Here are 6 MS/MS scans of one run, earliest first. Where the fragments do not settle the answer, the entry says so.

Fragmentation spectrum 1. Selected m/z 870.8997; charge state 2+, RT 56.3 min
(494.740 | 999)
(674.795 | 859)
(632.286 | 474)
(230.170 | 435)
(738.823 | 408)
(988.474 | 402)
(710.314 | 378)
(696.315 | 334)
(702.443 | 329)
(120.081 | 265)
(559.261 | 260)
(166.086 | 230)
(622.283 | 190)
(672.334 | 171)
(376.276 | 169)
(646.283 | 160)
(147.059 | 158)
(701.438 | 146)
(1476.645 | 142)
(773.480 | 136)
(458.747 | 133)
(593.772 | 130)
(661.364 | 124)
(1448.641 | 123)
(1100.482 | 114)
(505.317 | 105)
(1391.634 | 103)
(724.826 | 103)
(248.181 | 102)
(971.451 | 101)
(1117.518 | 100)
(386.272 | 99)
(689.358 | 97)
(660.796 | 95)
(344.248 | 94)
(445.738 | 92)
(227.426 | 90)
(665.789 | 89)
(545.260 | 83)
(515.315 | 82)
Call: [+229.1629]-REC[+71.0371]PSDEC[+71.0371]GAGVF
Match probability: 90%
Explained peaks: imm(F) = 120.081, y1 = 166.086, whole tag = 230.170, b1 = 386.272, b6(2+) = 494.740, b2 = 515.315, b7(2+) = 559.261, b8(2+) = 646.283, a3 = 661.364, b9-18(2+) = 665.789, b3-17 = 672.334, b9(2+) = 674.795, b3 = 689.358, b10(2+) = 710.314, b11(2+) = 738.823, b6-17 = 971.451, b6 = 988.474, b7-17 = 1100.482, b7 = 1117.518, a11 = 1448.641, b11 = 1476.645

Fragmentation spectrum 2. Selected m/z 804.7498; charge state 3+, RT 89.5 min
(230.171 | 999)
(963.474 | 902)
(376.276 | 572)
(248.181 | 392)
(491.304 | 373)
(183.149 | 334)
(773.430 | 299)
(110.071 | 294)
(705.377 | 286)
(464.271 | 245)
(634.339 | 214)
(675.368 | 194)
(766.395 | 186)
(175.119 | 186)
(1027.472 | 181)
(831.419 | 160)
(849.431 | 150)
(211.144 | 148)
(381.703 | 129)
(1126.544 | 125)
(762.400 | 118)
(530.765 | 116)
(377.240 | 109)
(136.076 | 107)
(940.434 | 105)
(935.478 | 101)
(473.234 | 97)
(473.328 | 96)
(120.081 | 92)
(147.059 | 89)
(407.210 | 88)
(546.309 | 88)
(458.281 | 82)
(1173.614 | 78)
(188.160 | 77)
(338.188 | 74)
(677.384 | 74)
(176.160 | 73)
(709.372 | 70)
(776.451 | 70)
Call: [+229.1629]-FSPNSSNPIIVSC[+71.0371]GW[+31.9898]DK[+229.1629]
Match probability: 40%
Explained peaks: imm(F) = 120.081, int. PI-28 = 183.149, int. PI = 211.144, whole tag = 230.171, y1 = 376.276, b1 = 377.240, b2 = 464.271, y2 = 491.304, b4 = 675.368, y3 = 709.372, b5 = 762.400, y4 = 766.395, b6-18 = 831.419, b6 = 849.431, a7 = 935.478, y5 = 940.434, b7 = 963.474, y6 = 1027.472, y7 = 1126.544, b9 = 1173.614

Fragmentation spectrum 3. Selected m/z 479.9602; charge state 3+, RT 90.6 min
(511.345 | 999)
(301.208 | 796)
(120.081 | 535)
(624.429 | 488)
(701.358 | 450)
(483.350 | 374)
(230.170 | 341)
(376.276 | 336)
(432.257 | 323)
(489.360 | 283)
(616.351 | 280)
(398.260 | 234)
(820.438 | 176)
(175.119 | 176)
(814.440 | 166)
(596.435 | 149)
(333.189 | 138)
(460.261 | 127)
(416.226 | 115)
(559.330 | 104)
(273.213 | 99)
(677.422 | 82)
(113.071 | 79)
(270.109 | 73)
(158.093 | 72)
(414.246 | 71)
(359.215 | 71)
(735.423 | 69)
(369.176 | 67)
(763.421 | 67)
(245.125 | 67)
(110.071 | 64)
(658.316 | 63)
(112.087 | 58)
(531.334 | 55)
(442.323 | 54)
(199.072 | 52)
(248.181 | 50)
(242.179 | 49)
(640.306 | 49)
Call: no reliable match

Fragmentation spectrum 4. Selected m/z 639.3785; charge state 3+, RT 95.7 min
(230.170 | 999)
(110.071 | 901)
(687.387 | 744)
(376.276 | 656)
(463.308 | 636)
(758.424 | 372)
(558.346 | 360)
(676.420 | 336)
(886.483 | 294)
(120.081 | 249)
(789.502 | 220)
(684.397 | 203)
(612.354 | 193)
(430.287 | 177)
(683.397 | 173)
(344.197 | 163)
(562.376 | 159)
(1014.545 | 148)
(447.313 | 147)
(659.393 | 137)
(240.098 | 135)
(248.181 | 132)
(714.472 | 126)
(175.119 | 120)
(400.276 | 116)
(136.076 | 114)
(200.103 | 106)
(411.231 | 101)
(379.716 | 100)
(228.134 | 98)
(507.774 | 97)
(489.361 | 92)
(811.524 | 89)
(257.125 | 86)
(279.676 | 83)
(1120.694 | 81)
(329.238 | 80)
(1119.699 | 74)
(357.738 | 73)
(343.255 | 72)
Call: [TMT6plex]-SLQEAQQILNVSK[TMT6plex]
Match probability: 99%
PTMs: a TMT 6/10/11-plex tag on the N-terminus and a TMT 6/10/11-plex tag on K13
Chemical formula: C78[13C]8H148N20[15N]2O26
Monoisotopic mass: 1915.1144 Da
Error: -0.4 ppm
Bond coverage: 11 of 12
Termini: one end was not made by the enzyme
Explained peaks: int. AQ = 200.103, int. LN = 228.134, whole tag = 230.170, int. QQ = 257.125, y1 = 376.276, b2 = 430.287, y2 = 463.308, b3 = 558.346, y3 = 562.376, y4-17 = 659.393, y4 = 676.420, b4 = 687.387, b5 = 758.424, y5 = 789.502, b6 = 886.483, b7 = 1014.545

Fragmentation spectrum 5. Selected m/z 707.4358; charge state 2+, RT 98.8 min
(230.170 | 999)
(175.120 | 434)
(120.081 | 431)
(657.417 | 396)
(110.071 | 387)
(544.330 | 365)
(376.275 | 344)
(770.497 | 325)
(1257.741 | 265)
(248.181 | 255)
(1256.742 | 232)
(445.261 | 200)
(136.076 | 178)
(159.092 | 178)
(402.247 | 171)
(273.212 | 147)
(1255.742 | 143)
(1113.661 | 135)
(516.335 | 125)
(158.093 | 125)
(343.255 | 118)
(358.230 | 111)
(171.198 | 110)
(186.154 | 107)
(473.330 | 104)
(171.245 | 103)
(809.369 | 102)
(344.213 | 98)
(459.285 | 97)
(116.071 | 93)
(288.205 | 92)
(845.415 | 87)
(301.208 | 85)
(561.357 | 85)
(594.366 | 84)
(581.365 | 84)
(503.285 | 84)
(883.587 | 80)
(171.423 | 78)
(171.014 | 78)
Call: [TMT6plex]-AGSVILLENLR
Match probability: 99%
PTMs: a TMT 6/10/11-plex tag on the N-terminus
Chemical formula: C60[13C]4H113N16[15N]O18
Monoisotopic mass: 1412.8554 Da
Error: +1.2 ppm
Bond coverage: 10 of 10
Termini: one end was not made by the enzyme
Explained peaks: y1-17 = 158.093, y1 = 175.120, whole tag = 230.170, a1 = 273.212, y2 = 288.205, b1 = 301.208, b2 = 358.230, y3 = 402.247, b3 = 445.261, a4 = 516.335, b4 = 544.330, b5 = 657.417, b6 = 770.497, b7 = 883.587, y10 = 1113.661

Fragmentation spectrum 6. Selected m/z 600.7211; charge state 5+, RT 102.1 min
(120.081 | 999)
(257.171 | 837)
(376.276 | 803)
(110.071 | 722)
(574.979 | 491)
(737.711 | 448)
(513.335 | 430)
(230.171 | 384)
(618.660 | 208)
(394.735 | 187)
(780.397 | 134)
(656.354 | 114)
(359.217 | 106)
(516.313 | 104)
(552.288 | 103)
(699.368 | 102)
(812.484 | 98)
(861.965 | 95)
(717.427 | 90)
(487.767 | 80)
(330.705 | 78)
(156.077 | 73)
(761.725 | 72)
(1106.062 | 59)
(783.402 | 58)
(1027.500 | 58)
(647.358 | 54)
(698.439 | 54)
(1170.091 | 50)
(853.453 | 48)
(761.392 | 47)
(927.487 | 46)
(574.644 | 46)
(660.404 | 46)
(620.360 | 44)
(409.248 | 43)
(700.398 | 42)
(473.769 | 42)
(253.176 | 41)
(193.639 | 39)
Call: [TMT6plex]-RFPSQEEFK[TMT6plex]DMIEDAGFHK[TMT6plex] via the M+1 peak
Match probability: 99%
PTMs: a TMT 6/10/11-plex tag on the N-terminus, a TMT 6/10/11-plex tag on K9 and a TMT 6/10/11-plex tag on K19
Chemical formula: C127[13C]12H211N30[15N]3O38S
Monoisotopic mass: 2997.5627 Da
Bond coverage: 13 of 18
Explained peaks: imm(H) = 110.071, imm(F) = 120.081, b1(2+) = 193.639, whole tag = 230.171, y2(2+) = 257.171, y3(2+) = 330.705, b4(2+) = 359.217, y1 = 376.276, y5(2+) = 394.735, b6(2+) = 487.767, y2 = 513.335, b2-17 = 516.313, b7(2+) = 552.288, b10(3+) = 574.979, b11(3+) = 618.660, int. FK[TMT6plex]D = 620.360, b12(3+) = 656.354, y3 = 660.404, b13(3+) = 699.368, b4-17 = 700.398, b4 = 717.427, b14(3+) = 737.711, b15(3+) = 761.392, b15(3+) iso1 = 761.725, b16(3+) = 780.397, b10-17(2+) = 853.453, b10(2+) = 861.965, b11(2+) = 927.487, b14(2+) = 1106.062, b16(2+) = 1170.091

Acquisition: In terms of species, the sample is from Homo sapiens. The study asks how homozygous knockout of HBB in the human erythroid progenitor cell line HUDEP2 leads to up-regulation of HBG1/2 (fetal globin). Wild-type and HBB-knockout cells (three biological replicates each) were compared by ATAC-seq, RNA-seq, TMT-labelled proteomics and TiO2-enriched phosphoproteomics. The sample: strain: HUDEP2; material: cells; mixed conditions: wild type and HBB knockout. The sample was digested using trypsin. Mass spectrometer: LTQ Orbitrap. Fragmentation method: HCD.